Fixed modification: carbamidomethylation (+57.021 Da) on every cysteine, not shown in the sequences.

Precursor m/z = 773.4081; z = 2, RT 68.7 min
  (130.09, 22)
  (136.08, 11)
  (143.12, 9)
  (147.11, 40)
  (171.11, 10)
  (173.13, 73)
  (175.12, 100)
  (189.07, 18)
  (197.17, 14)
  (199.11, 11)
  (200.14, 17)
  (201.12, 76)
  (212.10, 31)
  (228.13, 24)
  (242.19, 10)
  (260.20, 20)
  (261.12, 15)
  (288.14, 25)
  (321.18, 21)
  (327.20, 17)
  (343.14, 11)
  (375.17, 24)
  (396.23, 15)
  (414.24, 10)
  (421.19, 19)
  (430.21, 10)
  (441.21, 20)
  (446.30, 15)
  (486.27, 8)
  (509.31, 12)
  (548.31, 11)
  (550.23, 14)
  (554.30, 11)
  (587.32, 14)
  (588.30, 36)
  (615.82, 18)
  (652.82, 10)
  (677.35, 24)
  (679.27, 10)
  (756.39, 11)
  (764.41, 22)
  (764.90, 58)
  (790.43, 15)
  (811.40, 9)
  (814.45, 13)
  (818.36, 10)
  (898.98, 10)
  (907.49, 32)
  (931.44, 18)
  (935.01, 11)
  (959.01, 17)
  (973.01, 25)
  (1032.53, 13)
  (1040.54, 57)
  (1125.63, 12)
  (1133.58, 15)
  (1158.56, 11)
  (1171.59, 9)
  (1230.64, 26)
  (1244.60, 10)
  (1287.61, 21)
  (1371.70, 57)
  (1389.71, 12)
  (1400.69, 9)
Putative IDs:
#1 KIENIIREEMDR (almost certain, 99%)
Modifications: none
Elemental formula: C64H112N20O22S
Calculated monoisotopic mass: 1544.7981 Da
Error: +2.3 ppm
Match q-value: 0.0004
Protein match: Proline--tRNA ligase (proS, D5RFE3)
Stretches of unproven order: K1-I2, N4-R7, M10-D11
Fragment assignments: 175.12 (y1) | 242.19 (b2) | 421.19 (y3) | 550.23 (y4) | 588.30 (y9++) | 652.82 (y10++) | 677.35 (b11-H2O++) | 679.27 (y5) | 764.41 (parent-H2O++) | 764.90 (parent-NH3++) | 818.36 (y6-NH3) | 931.44 (y7-NH3) | 1125.63 (b9) | 1158.56 (y9-NH3) | 1287.61 (y10-NH3) | 1371.70 (b11) | 1400.69 (y11-NH3)
Another precursor seems to contribute: TVLPTNQIEQVSSK, charge 2, m/z 772.42; its peaks: 147.11 (y1) | 201.12 (b2) | 321.18 (y3) | 548.31 (y5) | 790.43 (y7) | 1032.53 (y9) | 1133.58 (y10) | 1230.64 (y11)

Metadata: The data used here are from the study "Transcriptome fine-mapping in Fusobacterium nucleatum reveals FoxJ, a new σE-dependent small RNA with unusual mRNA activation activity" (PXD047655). The analysed material came from Fusobacterium nucleatum subsp. nucleatum ATCC 23726. Gel band excision with in-gel trypsin digestion, or reduction/alkylation, acetone precipitation, Lys-C/trypsin digestion of total protein; nanoLC-MS/MS on Orbitrap Fusion ETD with EASY-nLC 1000; MaxQuant label-free quantification. Sample conditions: strain: ATCC 23726; material: cells; genome: NZ_CP028109.1. Digested with trypsin. Measured on Orbitrap Fusion (HCD).